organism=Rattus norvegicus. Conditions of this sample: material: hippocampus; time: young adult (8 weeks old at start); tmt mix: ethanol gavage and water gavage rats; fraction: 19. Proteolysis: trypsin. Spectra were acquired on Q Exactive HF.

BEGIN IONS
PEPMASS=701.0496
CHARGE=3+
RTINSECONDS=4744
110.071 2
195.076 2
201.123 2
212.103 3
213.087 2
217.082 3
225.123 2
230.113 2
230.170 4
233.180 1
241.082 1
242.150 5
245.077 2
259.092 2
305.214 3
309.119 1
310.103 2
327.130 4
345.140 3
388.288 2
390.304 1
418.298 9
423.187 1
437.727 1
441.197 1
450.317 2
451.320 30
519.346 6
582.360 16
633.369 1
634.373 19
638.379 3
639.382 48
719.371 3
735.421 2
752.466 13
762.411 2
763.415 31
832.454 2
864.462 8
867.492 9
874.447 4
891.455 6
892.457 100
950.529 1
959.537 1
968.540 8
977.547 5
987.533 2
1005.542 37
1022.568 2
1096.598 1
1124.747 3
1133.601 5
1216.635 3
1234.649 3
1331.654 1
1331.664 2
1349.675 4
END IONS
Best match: (+304.21)-LTDEELQTDLGMK(+304.21) - 99%
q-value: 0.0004
From protein: NAD(+) hydrolase SARM1 (Sarm1, D3ZUM2)
Location: 446-458
Protein's organism: Rattus norvegicus
Precursor neutral mass: 2100.127 Da
Order taken from the database: none
Marked peaks:
892.46	b5
639.38	y3
1005.54	b6
763.42	b4
451.32	y1
634.37	b3
582.36	y2
752.47	y4
867.49	y5
418.30	b1
864.46	a5
968.54	y6
519.35	b2
242.15	int(LQ)
1133.60	b7
977.55	a6
1349.68	b9
327.13	int(QTD-H2O)
874.45	b5-H2O
212.10	int(QT-H2O)
345.14	int(QTD)
305.21	cleaved tag
217.08	int(TD)
1216.64	b8-H2O
1234.65	b8
735.42	a4
987.53	b6-H2O
230.11	int(QT)
259.09	int(EE)
1331.66	b9-H2O
245.08	int(DE)
390.30	a1
241.08	int(EE-H2O)
1096.60	y7
950.53	y6-H2O